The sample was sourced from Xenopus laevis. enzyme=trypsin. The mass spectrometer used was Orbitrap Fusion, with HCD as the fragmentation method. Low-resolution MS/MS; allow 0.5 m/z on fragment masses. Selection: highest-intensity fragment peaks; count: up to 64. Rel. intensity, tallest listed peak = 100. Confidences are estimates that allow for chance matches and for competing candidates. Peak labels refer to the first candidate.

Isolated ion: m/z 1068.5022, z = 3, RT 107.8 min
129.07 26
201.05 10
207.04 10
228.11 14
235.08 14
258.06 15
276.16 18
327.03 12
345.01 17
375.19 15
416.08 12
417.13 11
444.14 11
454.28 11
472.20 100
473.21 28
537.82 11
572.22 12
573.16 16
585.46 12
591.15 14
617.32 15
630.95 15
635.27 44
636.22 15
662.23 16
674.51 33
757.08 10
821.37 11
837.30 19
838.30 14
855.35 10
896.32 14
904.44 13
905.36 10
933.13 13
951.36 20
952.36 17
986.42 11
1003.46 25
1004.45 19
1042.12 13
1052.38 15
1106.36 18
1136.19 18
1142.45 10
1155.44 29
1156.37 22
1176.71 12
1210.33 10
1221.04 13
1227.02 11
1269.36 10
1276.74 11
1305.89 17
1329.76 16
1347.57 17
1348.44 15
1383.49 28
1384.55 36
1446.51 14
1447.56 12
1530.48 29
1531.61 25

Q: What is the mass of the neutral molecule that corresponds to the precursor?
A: First m/z − 1.00728, then × 3: 3202.485 Da.

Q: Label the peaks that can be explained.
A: 276.16 -> y2; 375.19 -> y3; 472.20 -> y4; 635.27 -> y5; 837.30 -> y7; 951.36 -> y8; 1155.44 -> y10; 1269.36 -> y11; 1383.49 -> y13; 1530.48 -> y14; 235.08 -> b2; 591.15 -> b6; 662.23 -> b7; 904.44 -> b9; 1003.46 -> b10; 1347.57 -> b14; 674.51 -> b14 2+; 1446.51 -> b15; 129.07 -> y1-H2O; 258.06 -> y2-H2O; 345.01 -> b4-H2O; 573.16 -> b6-H2O; 986.42 -> b10-NH3; 207.04 -> a2; 473.21 -> y4 isotope; 636.22 -> y5 isotope; 1004.45 -> b10 isotope; 1156.37 -> y10 isotope; 1348.44 -> b14 isotope; 1447.56 -> b15 isotope; 1531.61 -> y14 isotope

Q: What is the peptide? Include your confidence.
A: AYAGDIANQVASDAVQVFGGNGFNSDYPVEK (prob. 99%)

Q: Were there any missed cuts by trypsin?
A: None present.

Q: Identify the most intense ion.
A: That's y4 at m/z 472.20, in other words the last 4 residues (PVEK), charge 1+.

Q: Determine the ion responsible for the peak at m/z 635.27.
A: The signal at m/z 635.27 is annotated y5: the last 5 residues (YPVEK), charge 1+.